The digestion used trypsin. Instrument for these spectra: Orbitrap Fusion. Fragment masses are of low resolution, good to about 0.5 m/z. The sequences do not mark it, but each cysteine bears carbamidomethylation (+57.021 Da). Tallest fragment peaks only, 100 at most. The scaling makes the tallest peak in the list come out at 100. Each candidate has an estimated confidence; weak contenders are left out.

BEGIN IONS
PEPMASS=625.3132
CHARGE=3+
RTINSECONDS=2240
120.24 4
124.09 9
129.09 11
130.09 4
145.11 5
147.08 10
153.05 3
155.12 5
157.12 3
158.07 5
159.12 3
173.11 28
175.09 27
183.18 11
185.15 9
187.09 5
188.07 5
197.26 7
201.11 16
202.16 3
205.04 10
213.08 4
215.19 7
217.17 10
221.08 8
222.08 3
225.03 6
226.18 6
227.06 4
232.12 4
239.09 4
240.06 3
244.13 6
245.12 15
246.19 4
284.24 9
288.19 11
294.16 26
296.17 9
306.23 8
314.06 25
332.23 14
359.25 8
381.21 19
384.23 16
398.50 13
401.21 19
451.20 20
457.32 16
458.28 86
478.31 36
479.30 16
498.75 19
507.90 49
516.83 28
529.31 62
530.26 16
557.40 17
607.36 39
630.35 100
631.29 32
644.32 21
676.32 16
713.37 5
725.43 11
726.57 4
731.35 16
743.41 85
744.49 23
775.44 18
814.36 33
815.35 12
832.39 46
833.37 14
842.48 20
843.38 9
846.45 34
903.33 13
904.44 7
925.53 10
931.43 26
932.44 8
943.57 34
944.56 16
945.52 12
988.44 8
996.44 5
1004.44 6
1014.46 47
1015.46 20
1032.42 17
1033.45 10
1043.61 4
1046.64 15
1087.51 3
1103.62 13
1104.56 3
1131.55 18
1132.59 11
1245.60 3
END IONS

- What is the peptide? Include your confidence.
  EREGGDSTVTVLTAGPER - 99%

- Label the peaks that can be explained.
  175.09 = y1, 401.21 = y3, 201.11 = y3²⁺, 458.28 = y4, 630.35 = y6, 743.41 = y7, 842.48 = y8, 943.57 = y9, 644.32 = b6, 731.35 = b7, 832.39 = b8, 931.43 = b9, 1032.42 = b10, 516.83 = b10²⁺, 1131.55 = b11, 157.12 = y1-H2O, 158.07 = y1-NH3, 384.23 = y3-NH3, 725.43 = y7-H2O, 925.53 = y9-H2O, 713.37 = b7-H2O, 814.36 = b8-H2O, 457.32 = b9-H2O²⁺, 1014.46 = b10-H2O, 507.90 = b10-H2O²⁺, 557.40 = b11-H2O²⁺, 529.31 = y5 or b5, 631.29 = y6+i, 726.57 = y7-H2O+i, 744.49 = y7+i, 833.37 = b8+i, 843.38 = y8+i, 932.44 = b9+i, 944.56 = y9+i, 1015.46 = b10-H2O+i, 1033.45 = b10+i, 1132.59 = b11+i

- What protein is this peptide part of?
  Electron transfer flavoprotein subunit beta (etfB, I7G6A9), residues 52 to 69.

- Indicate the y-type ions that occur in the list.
  y1, y3, y4, y6, y7, y8 and y9.

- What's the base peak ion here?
  m/z 630.35: y6, the last 6 residues (TAGPER), charge 1+.

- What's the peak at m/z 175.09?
  The signal at m/z 175.09 is annotated y1: the last residue (R), charge 1+.